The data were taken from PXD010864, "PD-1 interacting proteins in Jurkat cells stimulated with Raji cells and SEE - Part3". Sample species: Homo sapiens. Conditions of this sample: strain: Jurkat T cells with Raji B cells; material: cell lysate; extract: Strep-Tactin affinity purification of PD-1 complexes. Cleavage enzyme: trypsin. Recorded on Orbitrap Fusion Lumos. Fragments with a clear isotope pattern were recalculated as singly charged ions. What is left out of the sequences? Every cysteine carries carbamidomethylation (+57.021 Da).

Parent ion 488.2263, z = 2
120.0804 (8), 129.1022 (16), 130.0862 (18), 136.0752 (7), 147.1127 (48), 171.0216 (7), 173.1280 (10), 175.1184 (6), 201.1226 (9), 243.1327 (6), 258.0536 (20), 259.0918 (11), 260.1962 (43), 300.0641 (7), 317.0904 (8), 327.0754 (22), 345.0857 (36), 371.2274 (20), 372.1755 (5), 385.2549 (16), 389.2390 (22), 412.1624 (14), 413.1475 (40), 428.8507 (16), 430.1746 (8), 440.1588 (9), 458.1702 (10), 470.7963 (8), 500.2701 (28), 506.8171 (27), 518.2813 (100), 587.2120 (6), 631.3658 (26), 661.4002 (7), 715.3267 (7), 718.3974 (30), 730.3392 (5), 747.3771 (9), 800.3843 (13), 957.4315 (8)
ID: CN[Ammonia-loss]SLEEIK
P(correct): 90%
Modified residues: ammonia loss on N2
Chemical formula: C40H66N10O16S
Calculated mass: 974.4379 Da
Precursor error: +0.2 ppm
Share of listed intensity explained: 71%
Bond coverage: 6 of 7
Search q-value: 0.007
Taxon: Homo sapiens
Precursor neutral mass: 974.438 Da
Matched peaks: y1-H2O+ (129.1022) | y1-NH3+ (130.0862) | y1+ (147.1127) | int SL-CO (173.1280) | int SL (201.1226) | int LE (243.1327) | b2+ (258.0536) | int EE (259.0918) | y2+ (260.1962) | a3+ (317.0904) | b3-H2O+ (327.0754) | b3+ (345.0857) | y3-H2O+ (371.2274) | int LEE (372.1755) | y3+ (389.2390) | a4+ (430.1746) | b4-H2O+ (440.1588) | b4+ (458.1702) | y4-H2O+ (500.2701) | y4+ (518.2813) | b5+ (587.2120) | y5+ (631.3658) | y6+ (718.3974)